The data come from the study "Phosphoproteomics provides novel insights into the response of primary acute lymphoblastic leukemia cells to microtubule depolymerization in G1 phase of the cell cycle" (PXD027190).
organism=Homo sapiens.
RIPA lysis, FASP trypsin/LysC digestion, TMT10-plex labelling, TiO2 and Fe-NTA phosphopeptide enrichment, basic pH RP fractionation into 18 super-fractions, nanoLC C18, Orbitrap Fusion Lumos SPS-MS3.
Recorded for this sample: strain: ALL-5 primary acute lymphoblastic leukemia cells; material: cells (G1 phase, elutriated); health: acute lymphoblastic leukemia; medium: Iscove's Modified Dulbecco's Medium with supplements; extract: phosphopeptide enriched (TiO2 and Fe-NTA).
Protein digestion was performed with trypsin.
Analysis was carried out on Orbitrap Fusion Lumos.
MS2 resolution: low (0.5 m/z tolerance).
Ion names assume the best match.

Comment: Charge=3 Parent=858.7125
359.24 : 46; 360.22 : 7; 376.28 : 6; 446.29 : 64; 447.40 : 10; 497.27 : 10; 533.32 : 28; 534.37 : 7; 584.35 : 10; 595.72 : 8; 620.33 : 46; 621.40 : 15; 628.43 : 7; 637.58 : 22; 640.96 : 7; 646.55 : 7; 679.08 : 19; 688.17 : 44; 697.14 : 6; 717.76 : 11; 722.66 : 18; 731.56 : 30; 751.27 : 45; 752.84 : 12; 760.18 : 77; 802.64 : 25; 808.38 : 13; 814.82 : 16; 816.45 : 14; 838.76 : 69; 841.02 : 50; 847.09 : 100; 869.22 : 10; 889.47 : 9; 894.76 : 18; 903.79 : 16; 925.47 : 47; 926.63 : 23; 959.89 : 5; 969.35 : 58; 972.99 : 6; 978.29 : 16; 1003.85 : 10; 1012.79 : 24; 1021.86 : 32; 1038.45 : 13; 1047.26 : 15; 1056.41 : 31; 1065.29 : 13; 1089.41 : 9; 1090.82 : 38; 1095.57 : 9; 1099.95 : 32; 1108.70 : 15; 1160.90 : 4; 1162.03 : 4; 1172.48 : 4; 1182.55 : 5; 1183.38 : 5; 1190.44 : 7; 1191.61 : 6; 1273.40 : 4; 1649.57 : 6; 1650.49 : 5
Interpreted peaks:
- 359.24: y3
- 360.22: y3 isotope
- 376.28: y7++
- 446.29: y4
- 447.40: y4 isotope
- 533.32: y5
- 534.37: y5 isotope
- 584.35: a3
- 620.33: y6
- 621.40: y6 isotope
- 731.56: b11-H2O++
- 751.27: y7
- 760.18: b12-H2O++
- 816.45: b13-H2O++
- 869.22: b14++
- 925.47: y9
- 926.63: y9 isotope
- 978.29: b16++
- 1021.86: b17++
- 1038.45: y10
- 1065.29: b18++ or y20++
- 1089.41: b7
- 1095.57: y11
- 1108.70: b19++
- 1172.48: b8-H2O
- 1182.55: y12
- 1190.44: b8
Top hit: (+229.16)-SQS(+79.97)FNTDTTTSGISSMSSSPSR - 35%; alternatively (+229.16)-S(+79.97)QSFNTDTTTSGISSMSSSPSR - 30%; alternatively (+229.16)-SQSFNT(+79.97)DTTTSGISSMSSSPSR - 25%; alternatively (+229.16)-SQSFNTDT(+79.97)TTSGISSMSSSPSR - 5%
Positional isomers that this scan does not fully resolve.
Source protein: Rapamycin-insensitive companion of mTOR (RICTOR, Q6R327)
Location: 1217-1238
Protein's organism: Homo sapiens
Precursor neutral mass: 2573.116 Da